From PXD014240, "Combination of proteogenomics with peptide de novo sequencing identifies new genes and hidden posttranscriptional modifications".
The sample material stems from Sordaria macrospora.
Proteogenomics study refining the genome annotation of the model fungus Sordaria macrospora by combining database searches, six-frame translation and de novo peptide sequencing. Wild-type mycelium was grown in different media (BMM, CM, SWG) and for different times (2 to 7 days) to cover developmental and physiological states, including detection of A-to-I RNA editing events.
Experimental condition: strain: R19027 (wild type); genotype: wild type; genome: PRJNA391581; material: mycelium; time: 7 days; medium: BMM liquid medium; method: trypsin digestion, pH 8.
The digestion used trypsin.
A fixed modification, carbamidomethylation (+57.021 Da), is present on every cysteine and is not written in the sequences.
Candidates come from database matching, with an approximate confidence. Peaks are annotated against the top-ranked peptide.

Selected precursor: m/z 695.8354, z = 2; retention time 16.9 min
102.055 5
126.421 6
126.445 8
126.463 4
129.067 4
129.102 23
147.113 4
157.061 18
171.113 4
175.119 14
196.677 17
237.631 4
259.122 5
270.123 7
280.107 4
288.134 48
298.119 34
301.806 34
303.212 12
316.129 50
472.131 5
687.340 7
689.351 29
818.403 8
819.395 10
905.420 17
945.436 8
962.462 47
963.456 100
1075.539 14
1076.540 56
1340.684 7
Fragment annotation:
| m/z | ion |
|---|---|
| 175.119 | y1 |
| 303.212 | y2 |
| 689.351 | y6 |
| 818.403 | y7 |
| 905.420 | y8 |
| 962.462 | y9 |
| 1075.539 | y10 |
| 316.129 | b2 |
| 945.436 | y9-NH3 |
| 298.119 | b2-H2O |
| 102.055 | a1 |
| 288.134 | a2 |
| 129.067 | int. AG |
| 171.113 | int. IG |
Assignment: EWIGSEAGEEKR
Confidence: secure, 99%
Alternative assignments: n/a
PTMs: none
Formula: C59H91N17O22
Calculated mass: 1389.6525 Da
Precursor error: +2.7 ppm
Intensity explained: 48%
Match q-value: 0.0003
Protein: Glycosyltransferase family 8 protein (SMACR_06656, A0A8S8ZWB6)
Protein's organism: Sordaria macrospora